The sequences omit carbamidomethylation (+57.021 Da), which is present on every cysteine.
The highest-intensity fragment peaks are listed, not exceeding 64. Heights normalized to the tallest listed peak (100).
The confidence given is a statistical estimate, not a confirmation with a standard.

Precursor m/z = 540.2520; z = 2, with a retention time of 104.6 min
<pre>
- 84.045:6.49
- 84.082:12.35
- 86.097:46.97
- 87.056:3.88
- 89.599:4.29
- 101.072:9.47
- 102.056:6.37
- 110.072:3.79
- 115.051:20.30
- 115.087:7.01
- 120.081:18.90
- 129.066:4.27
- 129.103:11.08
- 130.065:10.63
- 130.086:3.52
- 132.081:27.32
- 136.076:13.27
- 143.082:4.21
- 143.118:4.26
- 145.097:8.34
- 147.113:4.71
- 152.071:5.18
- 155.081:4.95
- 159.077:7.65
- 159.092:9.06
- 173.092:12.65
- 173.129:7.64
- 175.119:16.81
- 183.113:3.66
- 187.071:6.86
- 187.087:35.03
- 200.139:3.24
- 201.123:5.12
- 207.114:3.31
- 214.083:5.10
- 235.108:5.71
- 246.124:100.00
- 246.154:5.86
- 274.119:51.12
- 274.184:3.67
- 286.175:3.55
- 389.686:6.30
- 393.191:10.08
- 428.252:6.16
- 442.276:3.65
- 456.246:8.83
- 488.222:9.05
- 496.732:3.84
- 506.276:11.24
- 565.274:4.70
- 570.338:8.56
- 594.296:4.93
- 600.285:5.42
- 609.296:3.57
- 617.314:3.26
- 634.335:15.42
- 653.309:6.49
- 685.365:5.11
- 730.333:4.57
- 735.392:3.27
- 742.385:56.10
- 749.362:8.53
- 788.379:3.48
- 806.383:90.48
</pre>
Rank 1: SWGDQLM(+15.99)AR
P(correct): 99%
Backbone bonds with an ion: 8 of 8 | Measured neutral mass: 1078.489 Da
Peak annotations: imm. Q-NH3 (84.045), imm. L/I (86.097), imm. Q (101.072), imm. W (159.092), y1+ (175.119), a2+ (246.124), y2+ (246.154), b2+ (274.119), y3+ (393.191), y4-CH4SO+ (442.276), y8-NH3++ (488.222), y8++ (496.732), y4+ (506.276), y5-CH4SO+ (570.338), y5-NH3+ (617.314), y5+ (634.335), y6-CH4SO+ (685.365), y7-CH4SO+ (742.385), y6+ (749.362), y7-H2O+ (788.379), y7+ (806.383)

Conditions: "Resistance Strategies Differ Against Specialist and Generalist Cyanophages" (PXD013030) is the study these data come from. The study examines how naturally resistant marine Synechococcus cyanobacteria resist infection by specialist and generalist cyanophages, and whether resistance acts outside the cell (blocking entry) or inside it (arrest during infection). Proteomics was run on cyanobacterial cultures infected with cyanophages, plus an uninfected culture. Sample conditions: organism: Synechococcus; treatment: cyanophage infection. Protein digestion was performed with trypsin. Spectra were recorded on Q Exactive using HCD fragmentation.